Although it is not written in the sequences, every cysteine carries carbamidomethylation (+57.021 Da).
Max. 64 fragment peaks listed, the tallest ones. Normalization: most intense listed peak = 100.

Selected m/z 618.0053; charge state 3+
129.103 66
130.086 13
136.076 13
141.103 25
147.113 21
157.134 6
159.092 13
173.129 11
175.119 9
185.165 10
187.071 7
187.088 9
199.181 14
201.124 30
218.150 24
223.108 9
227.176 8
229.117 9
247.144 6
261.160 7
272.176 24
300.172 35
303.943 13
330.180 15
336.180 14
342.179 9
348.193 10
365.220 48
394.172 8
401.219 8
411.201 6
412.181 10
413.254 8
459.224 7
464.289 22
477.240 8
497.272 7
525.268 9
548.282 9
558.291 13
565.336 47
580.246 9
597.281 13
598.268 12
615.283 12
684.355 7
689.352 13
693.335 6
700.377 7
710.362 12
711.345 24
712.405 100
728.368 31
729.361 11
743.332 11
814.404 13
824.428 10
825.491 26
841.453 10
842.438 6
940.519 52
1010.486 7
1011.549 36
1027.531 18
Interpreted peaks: y1-H2O (129.103), y1-NH3 (130.086), y1 (147.113), imm W (159.092), internal-AD (187.071), y2-NH3 (201.124), y2 (218.150), internal-DI (229.117), internal-VF (247.144), internal-IF (261.160), a2 (272.176), b2 (300.172), internal-NGGL (342.179), y3-NH3 (348.193), y3 (365.220), b3 (413.254), y4 (464.289), y9-H2O++ (497.272), y5 (565.336), a7 (700.377), b7-H2O (710.362), b7-NH3 (711.345), y6 (712.405), b7 (728.368), b8-NH3 (824.428), y7 (825.491), b8 (841.453), y8 (940.519), b10-NH3 (1010.486), y9 (1011.549), b10 (1027.531)
Suggested sequence: IWISNGGLADIFTVFAK
Certainty: 99%
Other candidates: n/a
Modifications: none
Backbone bonds with an ion: 12 of 16
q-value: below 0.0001
Precursor neutral mass: 1850.994 Da

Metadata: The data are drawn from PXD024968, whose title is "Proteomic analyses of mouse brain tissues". The specimen is from Mus musculus. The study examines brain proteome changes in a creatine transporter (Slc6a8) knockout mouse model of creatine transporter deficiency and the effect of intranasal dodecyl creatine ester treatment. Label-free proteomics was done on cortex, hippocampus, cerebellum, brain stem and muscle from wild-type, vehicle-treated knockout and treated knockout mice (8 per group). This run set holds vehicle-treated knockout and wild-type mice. Protein digestion was performed with trypsin. The spectra come from Q Exactive HF, and fragmentation was by HCD.